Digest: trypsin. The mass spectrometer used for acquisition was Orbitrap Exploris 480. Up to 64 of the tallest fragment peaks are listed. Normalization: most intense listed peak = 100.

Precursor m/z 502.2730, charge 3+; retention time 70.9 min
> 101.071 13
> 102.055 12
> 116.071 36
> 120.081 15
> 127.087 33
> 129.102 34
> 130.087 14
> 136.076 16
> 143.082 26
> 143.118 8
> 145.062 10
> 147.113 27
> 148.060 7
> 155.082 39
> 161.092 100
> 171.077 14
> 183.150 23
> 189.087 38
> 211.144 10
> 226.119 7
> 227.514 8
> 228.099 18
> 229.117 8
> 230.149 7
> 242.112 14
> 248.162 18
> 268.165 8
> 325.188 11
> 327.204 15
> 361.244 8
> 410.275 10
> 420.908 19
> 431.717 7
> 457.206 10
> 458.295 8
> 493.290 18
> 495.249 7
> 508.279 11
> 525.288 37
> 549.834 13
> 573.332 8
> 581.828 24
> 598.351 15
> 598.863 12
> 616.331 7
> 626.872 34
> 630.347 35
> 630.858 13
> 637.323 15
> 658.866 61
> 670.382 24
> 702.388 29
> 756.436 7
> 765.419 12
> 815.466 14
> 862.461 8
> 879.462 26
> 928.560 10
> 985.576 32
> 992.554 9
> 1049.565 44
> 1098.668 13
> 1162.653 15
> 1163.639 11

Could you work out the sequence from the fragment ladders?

The neutral mass calculated from the precursor m/z 502.2730 and charge 3+ is 1503.797 Da.

y ions in order from the C-terminus, measured from water plus a proton (19.018):
y1 147.113: +128.095 = K
y2 248.162: +101.049 = T
y3 361.244: +113.082 = L/I
y4 508.279: +147.035 = M(+15.99)
y5 637.323: +129.044 = E
y6 765.419: +128.096 = K
y7 879.462: +114.043 = N
y8 992.554: +113.092 = L/I
y9 1049.565: +57.011 = G
y10 1162.653: +113.088 = L/I
What remains between the final y ion and the whole peptide (MH+)? 342.15 = a gap, left open

These singly charged ions give only part of the sequence: [gap 342.15]LGLNKEM(ox)LTK. Each L may be isoleucine.

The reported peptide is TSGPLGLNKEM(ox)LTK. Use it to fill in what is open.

The gap of 342.15 is TSGP, calculated 342.154.
Peptide mass: 1503.797 Da (calculated).

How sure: almost certain
Matched peaks: immonium E (102.055), y2-17(2+) (116.071), int(GP-28) (127.087), y1-18 (129.102), y1-17 (130.087), int(SG) (145.062), y1 (147.113), int(GP) (155.082), a2 (161.092), b2-18 (171.077), int(PL-28) (183.150), b2 (189.087), int(PL) (211.144), b3-18 (228.099), y2-18 (230.149), int(SGP) (242.112), y2 (248.162), int(GPL) (268.165), int(GPLG) (325.188), y3 (361.244), y7-17(2+) (431.717), y9-64(2+) (493.290), y4 (508.279), y9(2+) (525.288), y10(2+) (581.828), y12-64(2+) (626.872), y11(2+) (630.347), y5 (637.323), y12(2+) (658.866), y13-64(2+) (670.382), y13(2+) (702.388), y6 (765.419), y7-64 (815.466), y7 (879.462), y8 (992.554), y9 (1049.565), y10 (1162.653)